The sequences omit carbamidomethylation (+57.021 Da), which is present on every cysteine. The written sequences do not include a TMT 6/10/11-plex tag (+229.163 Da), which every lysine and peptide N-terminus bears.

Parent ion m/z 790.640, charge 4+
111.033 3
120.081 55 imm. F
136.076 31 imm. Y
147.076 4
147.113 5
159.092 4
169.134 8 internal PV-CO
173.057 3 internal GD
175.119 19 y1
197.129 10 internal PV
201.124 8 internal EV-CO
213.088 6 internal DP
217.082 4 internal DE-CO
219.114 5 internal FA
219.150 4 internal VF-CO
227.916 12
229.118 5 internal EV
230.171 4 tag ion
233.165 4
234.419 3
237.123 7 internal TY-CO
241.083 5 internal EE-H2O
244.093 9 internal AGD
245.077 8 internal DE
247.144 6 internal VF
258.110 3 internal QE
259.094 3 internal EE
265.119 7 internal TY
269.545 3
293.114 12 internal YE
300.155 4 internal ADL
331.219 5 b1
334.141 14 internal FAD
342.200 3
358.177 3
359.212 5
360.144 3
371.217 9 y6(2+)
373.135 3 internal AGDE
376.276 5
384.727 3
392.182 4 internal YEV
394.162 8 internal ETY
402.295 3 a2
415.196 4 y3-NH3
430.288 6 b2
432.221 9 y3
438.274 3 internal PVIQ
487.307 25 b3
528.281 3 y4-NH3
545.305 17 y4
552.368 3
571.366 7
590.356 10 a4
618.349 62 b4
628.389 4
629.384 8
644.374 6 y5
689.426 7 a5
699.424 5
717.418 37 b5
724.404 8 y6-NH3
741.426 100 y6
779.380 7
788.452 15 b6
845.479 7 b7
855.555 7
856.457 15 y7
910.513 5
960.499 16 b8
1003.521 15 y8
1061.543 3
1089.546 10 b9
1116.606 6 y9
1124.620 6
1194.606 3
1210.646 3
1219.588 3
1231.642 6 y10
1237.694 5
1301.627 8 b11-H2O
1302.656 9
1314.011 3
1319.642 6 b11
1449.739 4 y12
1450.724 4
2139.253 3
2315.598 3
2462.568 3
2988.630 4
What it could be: {"TVGMVAGDEETYEVFADLFDPVIQER": "confident"}
Mods: only the fixed ones; Molecular formula: C138[13C]4H216N31[15N]O47S; Theoretical neutral mass: 3158.5321 Da; Share of listed intensity explained: 81%; Backbone bonds with an ion: 20 of 25; Organism: Homo sapiens; Observed mass: 3158.531 Da; Stretches of unproven order: E10-T11, Y12-V14, F15-A16, Q24-E25

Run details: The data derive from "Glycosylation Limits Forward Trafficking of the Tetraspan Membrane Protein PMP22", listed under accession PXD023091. Sample source (organism): Homo sapiens. The sample: strain: HEK293; material: cell lysate; treatment: anti-myc co-immunoprecipitation (PMP22 bait); extract: anti-myc immunoprecipitate; method: TMT 6-plex, MudPIT LC-MS/MS. The peptides come from proteins digested with trypsin. Fragmentation used: HCD.